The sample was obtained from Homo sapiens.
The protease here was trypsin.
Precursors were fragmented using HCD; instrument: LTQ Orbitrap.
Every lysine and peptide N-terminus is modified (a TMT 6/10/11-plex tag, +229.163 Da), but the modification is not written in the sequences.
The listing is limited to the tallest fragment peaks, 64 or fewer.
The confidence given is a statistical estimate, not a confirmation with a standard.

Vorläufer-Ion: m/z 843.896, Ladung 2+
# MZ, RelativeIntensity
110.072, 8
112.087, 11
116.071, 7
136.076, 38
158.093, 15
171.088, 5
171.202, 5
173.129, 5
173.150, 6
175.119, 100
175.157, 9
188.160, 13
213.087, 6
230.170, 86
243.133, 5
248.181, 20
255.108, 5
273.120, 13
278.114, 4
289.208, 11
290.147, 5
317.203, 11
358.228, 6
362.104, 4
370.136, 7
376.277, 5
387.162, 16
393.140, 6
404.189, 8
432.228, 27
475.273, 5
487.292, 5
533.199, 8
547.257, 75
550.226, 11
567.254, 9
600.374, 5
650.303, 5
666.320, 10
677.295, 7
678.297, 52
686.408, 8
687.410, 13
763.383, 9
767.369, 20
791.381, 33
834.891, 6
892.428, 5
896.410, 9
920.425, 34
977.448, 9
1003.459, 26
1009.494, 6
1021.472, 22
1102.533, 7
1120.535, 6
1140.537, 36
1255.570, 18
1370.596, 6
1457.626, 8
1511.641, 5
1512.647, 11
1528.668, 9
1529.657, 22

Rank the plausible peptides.
SDDMIETVYNDR - secure, 99%

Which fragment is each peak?
- y1, 175.119
- y2, 290.147
- y3, 404.189
- y4, 567.254
- y5, 666.320
- y6, 767.369
- y7, 896.410
- y8, 1009.494
- y9, 1140.537
- y10, 1255.570
- y11, 1370.596
- b1, 317.203
- b2, 432.228
- b3, 547.257
- b4, 678.297
- b5, 791.381
- b6, 920.425
- b7, 1021.472
- b8, 1120.535
- y1-NH3, 158.093
- y2-NH3, 273.120
- y3-NH3, 387.162
- y4-NH3, 550.226
- b7-H2O, 1003.459
- b8-H2O, 1102.533
- a1, 289.208
- a4, 650.303
- a5, 763.383
- a6, 892.428
- precursor-H2O++, 834.891
- int. IE, 243.133
- int. YN, 278.114
- int. DDM, 362.104
- int. YND, 393.140
- imm R-NH3, 112.087
- imm Y, 136.076
- whole tag, 230.170

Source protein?
Rho guanine nucleotide exchange factor 10 (ARHGEF10, O15013), residues 644 to 655.

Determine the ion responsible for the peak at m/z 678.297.
m/z 678.297 is labelled b4, which refers to the first 4 residues (SDDM), charge 1+.